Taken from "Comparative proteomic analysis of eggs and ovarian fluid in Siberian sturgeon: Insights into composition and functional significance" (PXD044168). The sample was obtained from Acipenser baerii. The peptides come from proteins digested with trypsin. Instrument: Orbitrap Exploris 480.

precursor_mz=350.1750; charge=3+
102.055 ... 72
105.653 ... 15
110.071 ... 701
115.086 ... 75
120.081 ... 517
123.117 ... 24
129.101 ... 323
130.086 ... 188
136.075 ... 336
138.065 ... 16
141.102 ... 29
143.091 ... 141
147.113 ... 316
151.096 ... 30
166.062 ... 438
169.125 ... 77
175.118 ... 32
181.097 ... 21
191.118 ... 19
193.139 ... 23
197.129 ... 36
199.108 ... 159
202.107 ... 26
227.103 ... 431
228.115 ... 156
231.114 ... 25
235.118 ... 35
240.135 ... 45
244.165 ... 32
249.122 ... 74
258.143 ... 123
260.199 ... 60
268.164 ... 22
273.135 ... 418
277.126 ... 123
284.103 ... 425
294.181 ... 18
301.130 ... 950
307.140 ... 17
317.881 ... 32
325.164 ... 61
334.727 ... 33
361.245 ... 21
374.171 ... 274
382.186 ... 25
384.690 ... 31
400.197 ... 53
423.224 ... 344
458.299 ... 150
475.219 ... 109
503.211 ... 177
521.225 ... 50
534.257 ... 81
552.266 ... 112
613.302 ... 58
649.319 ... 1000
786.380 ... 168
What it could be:
1) VYHPEFEK (99%)
Mods: none | Calculated mass: 1047.5025 Da | Precursor error: +0.6 ppm | Share of listed intensity explained: 75% | Bonds covered: 6 of 7 | Protein match: Gelsolin (GSN, A0AAD8CRW3) | Residues: 2-9 | Order taken from the database: F6-E7
Ion assignments:
102.055 ... 72 [immonium E]
105.653 ... 15 [none]
110.071 ... 701 [immonium H]
115.086 ... 75 [none]
120.081 ... 517 [immonium F]
123.117 ... 24 [none]
129.101 ... 323 [y1-H2O]
130.086 ... 188 [y1-NH3]
136.075 ... 336 [immonium Y]
138.065 ... 16 [none]
141.102 ... 29 [none]
143.091 ... 141 [none]
147.113 ... 316 [y1]
151.096 ... 30 [none]
166.062 ... 438 [none]
169.125 ... 77 [none]
175.118 ... 32 [none]
181.097 ... 21 [none]
191.118 ... 19 [none]
193.139 ... 23 [none]
197.129 ... 36 [none]
199.108 ... 159 [PE-CO internal]
202.107 ... 26 [none]
227.103 ... 431 [PE internal]
228.115 ... 156 [none]
231.114 ... 25 [none]
235.118 ... 35 [HP internal]
240.135 ... 45 [none]
244.165 ... 32 [none]
249.122 ... 74 [none]
258.143 ... 123 [y2-H2O]
260.199 ... 60 [none]
268.164 ... 22 [none]
273.135 ... 418 [YH-CO internal]
277.126 ... 123 [none]
284.103 ... 425 [none]
294.181 ... 18 [none]
301.130 ... 950 [YH internal]
307.140 ... 17 [none]
317.881 ... 32 [none]
325.164 ... 61 [y5++]
334.727 ... 33 [none]
361.245 ... 21 [none]
374.171 ... 274 [PEF internal]
382.186 ... 25 [b3-H2O]
384.690 ... 31 [y6-H2O++]
400.197 ... 53 [b3]
423.224 ... 344 [y3]
458.299 ... 150 [none]
475.219 ... 109 [y7++]
503.211 ... 177 [PEFE internal]
521.225 ... 50 [none]
534.257 ... 81 [y4-H2O]
552.266 ... 112 [y4]
613.302 ... 58 [none]
649.319 ... 1000 [y5]
786.380 ... 168 [y6]